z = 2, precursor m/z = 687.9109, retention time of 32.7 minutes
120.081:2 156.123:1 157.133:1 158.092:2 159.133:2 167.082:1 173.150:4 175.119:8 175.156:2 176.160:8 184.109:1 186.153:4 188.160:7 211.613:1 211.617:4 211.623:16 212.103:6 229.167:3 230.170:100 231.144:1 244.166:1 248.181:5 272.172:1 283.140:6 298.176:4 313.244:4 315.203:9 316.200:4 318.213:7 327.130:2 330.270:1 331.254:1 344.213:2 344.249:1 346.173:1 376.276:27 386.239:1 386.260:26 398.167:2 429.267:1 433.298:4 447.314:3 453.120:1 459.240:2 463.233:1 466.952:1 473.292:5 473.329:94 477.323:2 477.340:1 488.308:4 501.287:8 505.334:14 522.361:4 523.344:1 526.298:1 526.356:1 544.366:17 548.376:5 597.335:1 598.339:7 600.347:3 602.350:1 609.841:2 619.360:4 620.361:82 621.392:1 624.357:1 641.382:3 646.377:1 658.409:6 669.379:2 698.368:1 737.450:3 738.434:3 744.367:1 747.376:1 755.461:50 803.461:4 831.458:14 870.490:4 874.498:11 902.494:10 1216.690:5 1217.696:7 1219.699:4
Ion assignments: 230.170 intact tag | 473.329 y2 | 620.361 b3 | 755.461 y5 | 376.276 y1 | 544.366 y3 | 505.334 b2 | 831.458 b5 | 874.498 a6 | 902.494 b6 | 283.140 int PNA | 658.409 y4 | 212.103 int PN | 473.292 int K[+229.1629]D | 870.490 y6 | 488.308 b2-NH3 | 803.461 a5 | 641.382 y4-NH3 | 738.434 y5-NH3 | 120.081 imm(F) | 327.130 int DPN | 398.167 int DPNA | 184.109 int PN-CO | 526.356 y3-H2O | 477.340 a2 | 602.350 b3-H2O
Peptide: FK[+229.1629]DPNAPK[+229.1629] (99%)
Mods: a TMT 6/10/11-plex tag on K2 and a TMT 6/10/11-plex tag on K8
Mass error: -0.0 ppm
Explained intensity: 69%
Backbone bonds with an ion: 6 of 7
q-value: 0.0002
Measured neutral mass: 1373.807 Da
Residues the ladder does not order: F1-K2

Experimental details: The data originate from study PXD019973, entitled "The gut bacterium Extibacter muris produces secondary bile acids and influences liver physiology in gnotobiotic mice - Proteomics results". The specimen is from Mus musculus. Experimental condition: material: liver. Enzyme used for proteolysis: trypsin. The experiment used Q Exactive HF as its mass spectrometer.